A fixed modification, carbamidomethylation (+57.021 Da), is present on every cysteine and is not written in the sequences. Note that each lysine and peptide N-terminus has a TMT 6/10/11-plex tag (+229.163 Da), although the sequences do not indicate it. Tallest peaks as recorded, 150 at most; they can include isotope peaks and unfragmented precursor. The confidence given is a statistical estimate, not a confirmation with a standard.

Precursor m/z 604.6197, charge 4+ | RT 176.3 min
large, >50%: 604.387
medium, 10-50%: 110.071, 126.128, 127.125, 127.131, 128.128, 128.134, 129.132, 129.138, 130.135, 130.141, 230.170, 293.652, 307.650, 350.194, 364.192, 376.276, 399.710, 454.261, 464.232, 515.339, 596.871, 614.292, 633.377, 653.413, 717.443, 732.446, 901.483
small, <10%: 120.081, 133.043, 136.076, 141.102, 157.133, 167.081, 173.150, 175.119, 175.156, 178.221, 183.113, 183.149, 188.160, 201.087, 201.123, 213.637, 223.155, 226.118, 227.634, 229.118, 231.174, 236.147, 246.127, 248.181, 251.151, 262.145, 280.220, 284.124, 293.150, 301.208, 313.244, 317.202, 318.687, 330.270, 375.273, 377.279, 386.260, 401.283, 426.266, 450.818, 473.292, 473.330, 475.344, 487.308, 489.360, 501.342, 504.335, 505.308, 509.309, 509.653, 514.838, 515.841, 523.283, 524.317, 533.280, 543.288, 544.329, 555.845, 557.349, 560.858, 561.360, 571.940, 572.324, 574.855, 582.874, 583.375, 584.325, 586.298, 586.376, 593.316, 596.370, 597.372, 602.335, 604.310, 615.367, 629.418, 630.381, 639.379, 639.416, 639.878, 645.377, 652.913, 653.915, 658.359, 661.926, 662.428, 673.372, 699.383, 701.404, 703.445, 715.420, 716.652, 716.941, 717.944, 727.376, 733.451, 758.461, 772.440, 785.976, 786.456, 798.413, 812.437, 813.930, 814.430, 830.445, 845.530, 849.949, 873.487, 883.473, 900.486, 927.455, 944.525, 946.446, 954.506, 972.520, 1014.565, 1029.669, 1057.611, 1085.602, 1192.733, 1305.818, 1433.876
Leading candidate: KITVEYLQHIVEQK - 99%
Modifications: only the fixed ones
Elemental formula: C103[13C]12H190N23[15N]3O29
Precursor mass error: -0.4 ppm
Explained intensity: 45%
Cleavages seen: 11 of 13
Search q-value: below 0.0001
Order not shown by the fragments: K1-T3
What each peak is: imm H 110.071, reporter 126.128, reporter 127.125, reporter 127.131, reporter 128.128, reporter 128.134, reporter 129.132, reporter 129.138, reporter 130.135, reporter 130.141, imm Y 136.076, cleaved tag 230.170, cleaved tag iso1 231.174, y1 376.276, y1 iso1 377.279, b3^2 401.283, b4^2 450.818, y2-17 487.308, y2 504.335, b5^2 515.339, b5^2 iso1 515.841, b9^3 524.317, b6^2 596.871, b6^2 iso1 597.372, y3-18 615.367, y3 633.377, b7^2 653.413, b7^2 iso1 653.915, y4-17 715.420, b8^2 717.443, b8^2 iso1 717.944, y4 732.446, y4 iso1 733.451, b9^2 785.976, y5 845.530, b5 1029.669, b6 1192.733, b7 1305.818, b8 1433.876

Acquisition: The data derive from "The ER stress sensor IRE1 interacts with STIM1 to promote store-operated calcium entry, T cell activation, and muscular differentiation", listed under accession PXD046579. Material from Mus musculus was analysed. The sample was digested using trypsin. Run on Orbitrap Fusion Lumos, fragmented with HCD.